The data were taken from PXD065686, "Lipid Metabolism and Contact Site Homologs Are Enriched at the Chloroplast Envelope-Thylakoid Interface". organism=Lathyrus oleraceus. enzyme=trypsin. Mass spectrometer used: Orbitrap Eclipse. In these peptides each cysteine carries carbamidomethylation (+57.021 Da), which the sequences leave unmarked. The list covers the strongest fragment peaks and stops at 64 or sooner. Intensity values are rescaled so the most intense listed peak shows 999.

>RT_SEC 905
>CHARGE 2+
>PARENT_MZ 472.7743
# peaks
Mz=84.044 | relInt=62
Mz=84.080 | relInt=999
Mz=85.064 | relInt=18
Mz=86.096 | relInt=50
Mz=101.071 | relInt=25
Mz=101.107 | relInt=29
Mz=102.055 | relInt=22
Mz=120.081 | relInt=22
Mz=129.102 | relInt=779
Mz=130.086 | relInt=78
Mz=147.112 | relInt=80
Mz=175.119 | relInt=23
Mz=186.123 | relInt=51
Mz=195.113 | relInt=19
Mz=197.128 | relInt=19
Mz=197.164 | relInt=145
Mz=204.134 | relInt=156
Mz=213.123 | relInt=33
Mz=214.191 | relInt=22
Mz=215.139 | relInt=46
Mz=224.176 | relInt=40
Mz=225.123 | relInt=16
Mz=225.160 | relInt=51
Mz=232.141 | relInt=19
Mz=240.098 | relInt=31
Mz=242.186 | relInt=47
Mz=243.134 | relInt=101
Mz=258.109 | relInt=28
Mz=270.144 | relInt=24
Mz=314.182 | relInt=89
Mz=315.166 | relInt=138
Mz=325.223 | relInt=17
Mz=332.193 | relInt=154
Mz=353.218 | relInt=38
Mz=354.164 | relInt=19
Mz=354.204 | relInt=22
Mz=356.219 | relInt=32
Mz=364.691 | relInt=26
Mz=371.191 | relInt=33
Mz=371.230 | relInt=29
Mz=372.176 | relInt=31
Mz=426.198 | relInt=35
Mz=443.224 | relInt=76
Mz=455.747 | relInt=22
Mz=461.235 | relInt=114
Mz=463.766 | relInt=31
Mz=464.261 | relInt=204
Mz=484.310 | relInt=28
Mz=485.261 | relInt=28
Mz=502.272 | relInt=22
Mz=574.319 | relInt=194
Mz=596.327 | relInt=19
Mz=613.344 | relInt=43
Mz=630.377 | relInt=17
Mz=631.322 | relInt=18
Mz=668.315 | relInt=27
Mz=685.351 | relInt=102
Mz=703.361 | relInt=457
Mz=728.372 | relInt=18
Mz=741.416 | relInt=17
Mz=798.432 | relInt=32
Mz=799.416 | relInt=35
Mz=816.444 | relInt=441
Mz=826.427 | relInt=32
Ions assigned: y(1) 147.112 | y(2) 204.134 | y(3) 332.193 | y(4) 461.235 | y(5) 574.319 | y(6) 703.361 | y(7) 816.444 | b(2) 242.186 | b(3) 371.230 | b(4) 484.310 | b(6) 741.416 | b(7) 798.432 | y(1)-H2O 129.102 | y(1)-NH3 130.086 | y(2)-H2O 186.123 | y(3)-H2O 314.182 | y(3)-NH3 315.166 | y(4)-H2O 443.224 | y(6)-H2O 685.351 | y(7)-NH3 799.416 | b(2)-H2O 224.176 | b(2)-NH3 225.160 | b(3)-H2O 353.218 | b(3)-NH3 354.204 | b(5)-NH3 596.327 | a(1) 101.107 | a(2) 214.191 | precursor-H2O²⁺ 463.766 | precursor-NH3²⁺ 464.261 | int(LE-CO) 215.139 | int(LE-H2O) 225.123 | int(EQ-H2O) 240.098 | int(LE) 243.134 | int(EQ) 258.109 | int(ELE-H2O) 354.164 | int(LEL) 356.219 | int(LEQ) 371.191 | int(ELE) 372.176 | int(LELE) 485.261 | imm. E-H2O 84.044 | imm. K-NH3 84.080 | imm. L/I 86.096 | imm. Q 101.071 | imm. E 102.055
Likeliest peptide: KLELEQGK (very strong)
Modified residues: none
Matched intensity: 89%
Cleavages seen: 7 of 7
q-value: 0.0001
Observed mass: 943.534 Da